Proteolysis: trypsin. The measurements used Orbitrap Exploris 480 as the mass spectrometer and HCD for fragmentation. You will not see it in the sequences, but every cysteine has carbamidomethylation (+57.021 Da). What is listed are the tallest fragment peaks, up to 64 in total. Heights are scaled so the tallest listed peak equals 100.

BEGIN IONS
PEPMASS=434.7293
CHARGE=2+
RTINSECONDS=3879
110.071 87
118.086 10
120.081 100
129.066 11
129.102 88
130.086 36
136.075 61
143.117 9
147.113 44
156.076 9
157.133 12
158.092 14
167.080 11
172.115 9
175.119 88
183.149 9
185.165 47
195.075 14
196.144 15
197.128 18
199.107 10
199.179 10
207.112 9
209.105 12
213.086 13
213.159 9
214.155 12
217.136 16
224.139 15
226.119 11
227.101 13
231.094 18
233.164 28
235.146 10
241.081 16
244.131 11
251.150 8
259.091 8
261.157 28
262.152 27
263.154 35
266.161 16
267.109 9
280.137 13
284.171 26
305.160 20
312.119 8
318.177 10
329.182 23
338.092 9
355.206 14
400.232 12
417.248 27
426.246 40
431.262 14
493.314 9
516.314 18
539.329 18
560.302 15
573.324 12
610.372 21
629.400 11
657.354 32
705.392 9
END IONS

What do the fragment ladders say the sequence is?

The 2+ precursor ion, m/z 434.7293, has neutral mass 867.444 Da.

Here is the y series, read from the C-terminus and starting from water plus a proton (19.018):
y1 147.113: +128.095 = K
y2 284.171: +137.058 = H
y3 355.206: +71.035 = A
y4 426.246: +71.040 = A
y5 539.329: +113.083 = L/I
y6 610.372: +71.043 = A
From the last y ion to the whole peptide (MH+): 258.08 = possibly E + E

That gives <258.08>ALAAHK; these steps do not settle the rest. Each L may be isoleucine.

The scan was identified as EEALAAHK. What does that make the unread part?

258.08: EE, 258.085 by calculation
The peptide's calculated mass is 867.445 Da.

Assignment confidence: 99%
Fragment annotation:
m/z 129.102: y1-18
m/z 110.071: immonium H
m/z 147.113: y1
m/z 426.246: y4
m/z 130.086: y1-17
m/z 284.171: y2
m/z 610.372: y6
m/z 539.329: y5
m/z 231.094: a2
m/z 266.161: y2-18
m/z 241.081: b2-18
m/z 355.206: y3
m/z 280.137: internal AAH
m/z 312.119: b3-18
m/z 259.091: b2